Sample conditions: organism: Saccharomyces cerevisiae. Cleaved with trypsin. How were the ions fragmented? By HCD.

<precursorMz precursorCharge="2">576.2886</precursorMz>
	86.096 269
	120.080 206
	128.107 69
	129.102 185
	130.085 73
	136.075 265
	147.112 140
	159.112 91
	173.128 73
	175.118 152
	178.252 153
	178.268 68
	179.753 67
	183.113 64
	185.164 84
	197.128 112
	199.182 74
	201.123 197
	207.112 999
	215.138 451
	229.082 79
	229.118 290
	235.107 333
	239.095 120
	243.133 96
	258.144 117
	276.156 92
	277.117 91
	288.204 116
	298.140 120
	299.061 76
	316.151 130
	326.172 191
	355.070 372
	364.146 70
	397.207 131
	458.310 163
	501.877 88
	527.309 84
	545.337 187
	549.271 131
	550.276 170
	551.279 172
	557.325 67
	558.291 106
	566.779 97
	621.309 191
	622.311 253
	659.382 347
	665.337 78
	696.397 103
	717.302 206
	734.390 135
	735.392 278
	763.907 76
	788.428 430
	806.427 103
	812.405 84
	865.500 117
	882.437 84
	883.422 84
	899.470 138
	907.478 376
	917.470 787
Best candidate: SFEENSGLIR - high
PTMs: none
Theoretical neutral mass: 1150.5619 Da
Explained intensity: 38%
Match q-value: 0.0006
Observed mass: 1150.563 Da
Peak identities: immonium L/I = 86.096; immonium F = 120.080; y1 = 175.118; a2 = 207.112; b2 = 235.107; int(SGL) = 258.144; y2 = 288.204; b3 = 364.146; y4 = 458.310; y5 = 545.337; y6 = 659.382; y7 = 788.428; y8-H2O = 899.470; y8 = 917.470